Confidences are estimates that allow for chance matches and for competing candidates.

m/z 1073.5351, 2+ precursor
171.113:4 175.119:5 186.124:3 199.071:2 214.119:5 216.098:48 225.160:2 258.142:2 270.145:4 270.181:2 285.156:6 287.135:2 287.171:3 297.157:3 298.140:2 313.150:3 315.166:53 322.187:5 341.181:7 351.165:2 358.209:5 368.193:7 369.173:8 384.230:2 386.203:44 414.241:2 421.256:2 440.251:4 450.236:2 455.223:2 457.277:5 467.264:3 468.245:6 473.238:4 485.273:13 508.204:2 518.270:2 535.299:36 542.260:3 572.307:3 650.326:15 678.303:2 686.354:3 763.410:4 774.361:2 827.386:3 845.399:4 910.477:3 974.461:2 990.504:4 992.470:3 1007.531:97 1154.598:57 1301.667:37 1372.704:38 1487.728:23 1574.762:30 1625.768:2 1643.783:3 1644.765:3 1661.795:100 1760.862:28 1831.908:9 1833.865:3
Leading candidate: TNVAVSSDAFFPFIDNVFR
Confidence: almost certain
Elemental formula: C100H144N24O29 | Theoretical neutral mass: 2145.0531 Da | Precursor mass error: +1.2 ppm | Intensity explained: 95% | Bond coverage: 17 of 18 | Organism: Verticillium dahliae | Observed mass: 2145.056 Da
What each peak is:
  175.12 y1
  322.19 y2
  421.26 y3
  535.30 y4
  650.33 y5
  763.41 y6
  910.48 y7
  1007.53 y8
  1154.60 y9
  1301.67 y10
  1372.70 y11
  1487.73 y12
  1574.76 y13
  1661.80 y14
  1760.86 y15
  1831.91 y16
  216.10 b2
  315.17 b3
  386.20 b4
  485.27 b5
  572.31 b6
  774.36 b8
  845.40 b9
  992.47 b10
  518.27 y4-NH3
  990.50 y8-NH3
  1643.78 y14-H2O
  1644.77 y14-NH3
  199.07 b2-NH3
  297.16 b3-H2O
  298.14 b3-NH3
  368.19 b4-H2O
  369.17 b4-NH3
  467.26 b5-H2O
  468.25 b5-NH3
  827.39 b9-H2O
  974.46 b10-H2O
  287.17 a3
  358.21 a4
  457.28 a5
  171.11 VA internal
  186.12 NV-CO internal
  214.12 NV internal
  270.18 VAV internal
  285.16 NVA internal
  473.24 PFID internal
  686.35 PFIDNV internal

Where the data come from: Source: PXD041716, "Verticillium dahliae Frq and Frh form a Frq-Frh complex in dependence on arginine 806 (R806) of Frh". The sample derives from Verticillium dahliae JR2. The sample: strain: JR2; material: mycelium; medium: simulated xylem medium; time: 2 days; extract: GFP pull-down eluate. Proteolysis was carried out with trypsin. Which instrument? Q Exactive HF. Charge deconvolution was applied to those fragments whose charge was readable.